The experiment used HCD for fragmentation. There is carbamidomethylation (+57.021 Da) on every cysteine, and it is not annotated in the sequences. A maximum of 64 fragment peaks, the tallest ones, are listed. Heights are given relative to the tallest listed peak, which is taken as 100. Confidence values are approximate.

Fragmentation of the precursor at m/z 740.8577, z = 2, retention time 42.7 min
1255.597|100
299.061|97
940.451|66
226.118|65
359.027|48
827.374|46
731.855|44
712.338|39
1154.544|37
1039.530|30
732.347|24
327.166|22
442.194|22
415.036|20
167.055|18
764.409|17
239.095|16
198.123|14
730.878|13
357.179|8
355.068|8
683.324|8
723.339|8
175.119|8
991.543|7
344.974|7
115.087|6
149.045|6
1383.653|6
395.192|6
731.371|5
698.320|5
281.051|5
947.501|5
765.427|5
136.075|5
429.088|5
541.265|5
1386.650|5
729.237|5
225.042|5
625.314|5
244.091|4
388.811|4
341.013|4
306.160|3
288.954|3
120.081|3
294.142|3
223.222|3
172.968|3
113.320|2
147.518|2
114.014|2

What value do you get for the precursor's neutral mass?
A neutral mass of 1479.701 Da follows from (m/z − 1.00728) × 2.

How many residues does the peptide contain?
Its length is 13 residues.

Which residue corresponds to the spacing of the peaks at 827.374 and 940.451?
Here the gap is 113.077, a match for leucine or isoleucine (L/I) with its residue mass of 113.084.

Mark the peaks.
y1 +R = 175.119, y2 +M = 306.160, y5 +TAF = 625.314, y6 +S = 712.338, y7 +D = 827.374, y8 +L = 940.451, y9 +V = 1039.530, y10 +D = 1154.544, y11 +T = 1255.597, y12 +Q = 1383.653, b2 +PQ = 226.118, b3 +T = 327.166, b4 +D = 442.194, b5 +V = 541.265, y12-H2O^2 = 683.324, a2 = 198.123, p-H2O^2 = 731.855, p-NH3^2 = 732.347, imm(F) = 120.081

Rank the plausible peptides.
PQTDVLDSTAFMR
Estimated probability: 99%

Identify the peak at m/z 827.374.
The identity of the m/z 827.374 peak is y7: the last 7 residues (DSTAFMR), charge 1+.

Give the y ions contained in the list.
y1, y2, y5, y6, y7, y8, y9, y10, y11 and y12.

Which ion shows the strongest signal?
Peak m/z 1255.597 -> y11: the last 11 residues (TDVLDSTAFMR), charge 1+.